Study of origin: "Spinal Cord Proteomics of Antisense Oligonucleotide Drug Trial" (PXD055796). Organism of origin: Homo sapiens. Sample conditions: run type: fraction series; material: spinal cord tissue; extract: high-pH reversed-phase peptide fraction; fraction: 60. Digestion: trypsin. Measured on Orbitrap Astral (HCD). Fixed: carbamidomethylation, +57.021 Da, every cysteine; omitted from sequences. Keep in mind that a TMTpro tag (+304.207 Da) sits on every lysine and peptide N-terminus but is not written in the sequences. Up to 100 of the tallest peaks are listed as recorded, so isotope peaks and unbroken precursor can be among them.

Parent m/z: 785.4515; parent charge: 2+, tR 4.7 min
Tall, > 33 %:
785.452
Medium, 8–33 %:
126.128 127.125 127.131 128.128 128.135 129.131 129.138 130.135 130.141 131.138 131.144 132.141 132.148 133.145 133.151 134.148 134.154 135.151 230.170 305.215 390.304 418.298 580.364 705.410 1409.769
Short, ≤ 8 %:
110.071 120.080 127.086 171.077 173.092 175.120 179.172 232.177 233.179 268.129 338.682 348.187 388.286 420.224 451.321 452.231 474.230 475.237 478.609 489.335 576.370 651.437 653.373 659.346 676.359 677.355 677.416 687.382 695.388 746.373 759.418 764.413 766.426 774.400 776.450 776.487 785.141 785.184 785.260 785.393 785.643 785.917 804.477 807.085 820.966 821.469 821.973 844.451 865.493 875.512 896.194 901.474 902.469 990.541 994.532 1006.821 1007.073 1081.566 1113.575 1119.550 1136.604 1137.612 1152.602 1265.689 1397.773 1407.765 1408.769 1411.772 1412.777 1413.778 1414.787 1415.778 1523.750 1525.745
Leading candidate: IASEVADEK, probability 0.99
Modifications: only the fixed ones
Calculated mass: 1568.8907 Da
Mass error: -1.4 ppm
Backbone bonds with an ion: 8 of 8
Precursor neutral mass: 1568.888 Da
Cleavage: one end was not made by the enzyme
Labelled peaks: 126.128 -> reporter | 127.125 -> reporter | 127.131 -> reporter | 128.128 -> reporter | 128.135 -> reporter | 129.131 -> reporter | 129.138 -> reporter | 130.135 -> reporter | 130.141 -> reporter | 131.138 -> reporter | 131.144 -> reporter | 132.141 -> reporter | 132.148 -> reporter | 133.145 -> reporter | 133.151 -> reporter | 134.148 -> reporter | 134.154 -> reporter | 135.151 -> reporter | 305.215 -> whole tag | 390.304 -> a1 | 418.298 -> b1 | 451.321 -> y1 | 489.335 -> b2 | 576.370 -> b3 | 580.364 -> y2 | 677.416 -> a4 | 695.388 -> y3 | 705.410 -> b4 | 766.426 -> y4 | 776.450 -> p-H2O++ | 776.487 -> a5 | 785.452 -> p++ | 804.477 -> b5 | 865.493 -> y5 | 875.512 -> b6 | 990.541 -> b7 | 994.532 -> y6 | 1081.566 -> y7 | 1152.602 -> y8